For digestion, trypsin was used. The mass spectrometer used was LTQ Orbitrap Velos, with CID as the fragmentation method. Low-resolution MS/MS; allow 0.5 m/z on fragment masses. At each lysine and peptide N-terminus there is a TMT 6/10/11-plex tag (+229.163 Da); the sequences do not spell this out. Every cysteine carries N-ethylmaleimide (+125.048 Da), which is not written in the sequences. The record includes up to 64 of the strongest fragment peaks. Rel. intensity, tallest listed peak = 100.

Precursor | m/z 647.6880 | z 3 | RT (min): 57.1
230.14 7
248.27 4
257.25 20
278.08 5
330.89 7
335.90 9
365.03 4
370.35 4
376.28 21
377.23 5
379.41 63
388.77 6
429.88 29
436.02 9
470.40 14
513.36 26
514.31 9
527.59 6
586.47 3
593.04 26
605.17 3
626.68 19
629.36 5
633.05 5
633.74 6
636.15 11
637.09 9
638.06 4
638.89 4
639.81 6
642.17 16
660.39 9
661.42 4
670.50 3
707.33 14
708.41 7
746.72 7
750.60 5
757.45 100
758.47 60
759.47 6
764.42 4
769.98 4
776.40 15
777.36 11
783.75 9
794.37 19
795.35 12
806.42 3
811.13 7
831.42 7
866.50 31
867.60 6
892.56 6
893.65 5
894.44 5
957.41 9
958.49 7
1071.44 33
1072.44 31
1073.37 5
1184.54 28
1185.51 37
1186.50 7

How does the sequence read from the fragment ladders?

Neutral precursor mass: 1940.042 Da, from m/z 647.6880 at charge 3+.

y series, read from the C-terminus, beginning at water plus a proton (19.018):
y1 376.28: +357.26 = K(+229.16)
y2 513.36: +137.08 = H
y3 660.39: +147.03 = F
y4 757.45: +97.06 = P
Step from the last y ion to MH+: 1183.60 = a gap that this step does not resolve

b series, N-terminal residue first, counted from a proton (1.007):
b? 707.33: +706.32 = a gap that this step does not resolve
b? 794.37: +87.04 = S
b? 957.41: +163.04 = Y
b? 1071.44: +114.03 = N
b? 1184.54: +113.10 = L/I

What the steps support is <706.32>SYNLPFHK; they leave the rest open. L stands for leucine or isoleucine, which have the same mass.

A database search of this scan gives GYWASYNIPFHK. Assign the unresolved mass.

The gap of 706.32 is (+229.16)-GYWA, calculated 706.364.
Its calculated mass is 1940.035 Da, and the precursor gives 1940.042.

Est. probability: 99%
Peak labels:
257.25 → y2++
376.28 → y1
377.23 → y1 M+1
379.41 → y4++
436.02 → y9+++ or y5++
470.40 → b6-H2O++
513.36 → y2
514.31 → y2 M+1
593.04 → b8++
660.39 → y3
661.42 → y3 M+1
707.33 → b4
708.41 → b4 M+1
757.45 → y4
758.47 → y4 M+1
776.40 → b5-H2O
783.75 → b11++
794.37 → b5
795.35 → b5 M+1
957.41 → b6
1071.44 → b7
1184.54 → b8